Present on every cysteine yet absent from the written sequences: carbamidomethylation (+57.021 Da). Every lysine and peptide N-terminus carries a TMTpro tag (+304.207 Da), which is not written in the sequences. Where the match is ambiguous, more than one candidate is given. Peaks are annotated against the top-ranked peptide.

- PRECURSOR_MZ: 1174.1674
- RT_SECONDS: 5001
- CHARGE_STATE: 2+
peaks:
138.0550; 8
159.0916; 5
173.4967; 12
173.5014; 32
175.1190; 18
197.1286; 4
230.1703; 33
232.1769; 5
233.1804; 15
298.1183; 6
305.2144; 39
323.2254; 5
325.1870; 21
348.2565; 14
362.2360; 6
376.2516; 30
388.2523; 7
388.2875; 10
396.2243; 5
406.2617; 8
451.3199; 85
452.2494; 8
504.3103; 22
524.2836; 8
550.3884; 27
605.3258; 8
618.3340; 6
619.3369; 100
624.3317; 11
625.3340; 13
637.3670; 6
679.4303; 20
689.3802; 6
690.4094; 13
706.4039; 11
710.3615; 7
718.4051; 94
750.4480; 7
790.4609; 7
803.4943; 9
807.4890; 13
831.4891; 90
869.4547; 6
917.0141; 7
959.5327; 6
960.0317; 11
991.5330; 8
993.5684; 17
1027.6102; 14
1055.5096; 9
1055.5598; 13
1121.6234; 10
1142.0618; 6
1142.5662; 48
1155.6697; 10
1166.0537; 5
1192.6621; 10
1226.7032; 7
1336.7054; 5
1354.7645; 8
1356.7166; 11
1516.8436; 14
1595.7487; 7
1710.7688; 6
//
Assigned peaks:
* 451.3199 = y(1) +K
* 550.3884 = y(2) +V
* 679.4303 = y(3) +E
* 807.4890 = y(4) +Q
* 993.5684 = y(5) +W
* 1121.6234 = y(6) +Q
* 1192.6621 = y(7) +A
* 1516.8436 = y(10) +PVQ
* 376.2516 = b(1) +A
* 504.3103 = b(2) +Q
* 619.3369 = b(3) +D
* 718.4051 = b(4) +V
* 831.4891 = b(5) +L
* 1027.6102 = b(7) +PV
* 1155.6697 = b(8) +Q
* 1226.7032 = b(9) +A
* 1354.7645 = b(10) +Q
* 790.4609 = y(4)-NH3
* 348.2565 = a(1)
* 690.4094 = a(4)
* 803.4943 = a(5)
* 197.1286 = PV internal
* 325.1870 = PVQ internal
* 396.2243 = PVQA internal
* 524.2836 = PVQAQ internal
* 710.3615 = PVQAQW internal
* 159.0916 = immonium W
* 305.2144 = intact tag
Peptide candidates:
1) AQDVLPVQAQWQEVK [0.99]
Modifications: only the fixed ones
Elemental formula: C94[13C]14H173N23[15N]4O30
Monoisotopic mass: 2346.3193 Da
Precursor mass error: +0.4 ppm

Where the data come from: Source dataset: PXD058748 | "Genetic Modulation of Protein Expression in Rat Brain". Sample from Rattus norvegicus. The sample: material: whole brain. Cleavage enzyme: trypsin. These are HCD spectra acquired on Orbitrap Fusion.